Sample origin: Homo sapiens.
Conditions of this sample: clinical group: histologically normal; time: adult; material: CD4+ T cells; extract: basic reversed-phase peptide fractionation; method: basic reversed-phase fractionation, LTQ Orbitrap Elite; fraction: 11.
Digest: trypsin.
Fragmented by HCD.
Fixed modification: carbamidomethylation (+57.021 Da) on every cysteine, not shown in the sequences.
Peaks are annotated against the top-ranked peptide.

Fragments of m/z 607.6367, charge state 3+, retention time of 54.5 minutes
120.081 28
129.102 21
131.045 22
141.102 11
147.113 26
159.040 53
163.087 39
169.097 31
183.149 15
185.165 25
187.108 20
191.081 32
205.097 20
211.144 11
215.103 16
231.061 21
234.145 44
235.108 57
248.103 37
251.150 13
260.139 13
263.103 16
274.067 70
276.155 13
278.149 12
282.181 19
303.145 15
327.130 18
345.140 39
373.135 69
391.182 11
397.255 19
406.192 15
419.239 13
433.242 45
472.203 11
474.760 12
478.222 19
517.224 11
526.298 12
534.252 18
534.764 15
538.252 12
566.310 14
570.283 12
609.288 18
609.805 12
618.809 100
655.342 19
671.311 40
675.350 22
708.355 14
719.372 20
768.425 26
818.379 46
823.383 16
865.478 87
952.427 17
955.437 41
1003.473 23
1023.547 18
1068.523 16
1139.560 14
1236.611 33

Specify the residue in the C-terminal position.
K = lysine.

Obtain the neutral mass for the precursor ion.
The expression (m/z − 1.00728) × 3 evaluates to 1819.888 Da.

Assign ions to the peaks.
[(147.113, "y1"), (234.145, "y2"), (406.192, "y4"), (534.252, "y5"), (671.311, "y6"), (818.379, "y7"), (955.437, "y8"), (478.222, "y8++"), (1068.523, "y9"), (534.764, "y9++"), (1139.560, "y10"), (570.283, "y10++"), (1236.611, "y11"), (618.809, "y11++"), (675.350, "y12++"), (159.040, "b1"), (274.067, "b2"), (373.135, "b3"), (472.203, "b4"), (708.355, "b12++"), (129.102, "y1-H2O"), (517.224, "y5-NH3"), (609.805, "y11-H2O++"), (131.045, "a1"), (345.140, "a3"), (141.102, "internal-PA-CO"), (169.097, "internal-PA"), (183.149, "internal-LP-CO"), (187.108, "internal-DV-CO"), (211.144, "internal-LP"), (215.103, "internal-DV"), (251.150, "internal-LH"), (282.181, "internal-LPA"), (419.239, "internal-PALH"), (566.310, "internal-PALHF"), (120.081, "immonium F")]

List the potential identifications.
[Carbamyl]-DDVVLPALHFHQGDSK
Estimated confidence: confident, 99%

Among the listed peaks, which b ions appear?
b1, b2, b3, b4 and b12.

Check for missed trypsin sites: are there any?
There are none.

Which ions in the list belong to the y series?
y1, y2, y4, y5, y6, y7, y8, y9, y10, y11 and y12.

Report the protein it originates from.
TBC1 domain family member 15 (TBC1D15, Q8TC07), residues 156 to 171.